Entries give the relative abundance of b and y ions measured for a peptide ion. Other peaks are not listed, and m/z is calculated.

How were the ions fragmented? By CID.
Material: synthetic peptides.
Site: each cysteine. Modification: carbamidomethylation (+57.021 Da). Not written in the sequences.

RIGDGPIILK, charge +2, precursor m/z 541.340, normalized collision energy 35
250.135	1	b5^2+
260.197	23	y2
270.192	1	b2
292.213	1	y5^2+
298.661	3	b6^2+
327.214	1	b3
355.203	6	b7^2+
373.281	12	y3
411.745	11	b8^2+
442.241	100	b4
468.287	3	b9^2+
486.365	1	y4
499.262	6	b5
583.418	1	y5
596.315	1	b6
640.439	75	y6
709.399	52	b7
755.466	1	y7
812.488	1	y8
822.483	87	b8
925.572	4	y9
935.567	46	b9

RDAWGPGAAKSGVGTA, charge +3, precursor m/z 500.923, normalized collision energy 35
172.090	1	b3^2+
191.103	2	y2
248.124	6	y3
265.130	1	b4^2+
272.135	5	b2
293.640	2	b5^2+
310.174	1	y7^2+
342.167	7	b6^2+
343.172	6	b3
345.693	7	y8^2+
347.193	4	y4
370.677	21	b7^2+
381.211	7	y9^2+
404.214	5	y5
406.196	64	b8^2+
441.714	37	b9^2+
458.248	40	y11^2+
486.759	23	y12^2+
491.246	32	y6
505.762	2	b10^2+
529.252	18	b4
549.278	8	b11^2+
577.789	24	b12^2+
579.799	3	y13^2+
586.273	49	b5
615.317	5	y14^2+
619.341	30	y7
627.323	48	b13^2+
655.834	48	b14^2+
683.326	3	b6
690.378	32	y8
706.357	100	b15^2+
740.347	12	b7
761.415	6	y9
811.385	10	b8
818.437	5	y10
882.422	11	b9
915.489	1	y11
1010.517	1	b10
1097.549	1	b11
1154.570	1	b12

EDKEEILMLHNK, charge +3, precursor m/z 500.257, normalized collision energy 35
147.113	1	y1
187.090	1	b3^2+
199.611	1	y3^2+
245.077	1	b2
256.153	2	y4^2+
261.156	6	y2
316.132	1	b5^2+
321.673	6	y5^2+
372.674	1	b6^2+
373.172	1	b3
378.215	8	y6^2+
398.215	9	y3
429.216	1	b7^2+
434.757	4	y7^2+
494.736	100	b8^2+
499.279	1	y8^2+
502.214	1	b4
511.299	13	y4
551.278	1	b9^2+
563.800	2	y9^2+
619.808	3	b10^2+
627.847	3	y10^2+
631.257	1	b5
642.339	21	y5
676.829	6	b11^2+
744.341	2	b6
755.423	6	y6
857.425	1	b7
868.507	1	y7
988.466	1	b8
997.550	1	y8
1101.550	1	b9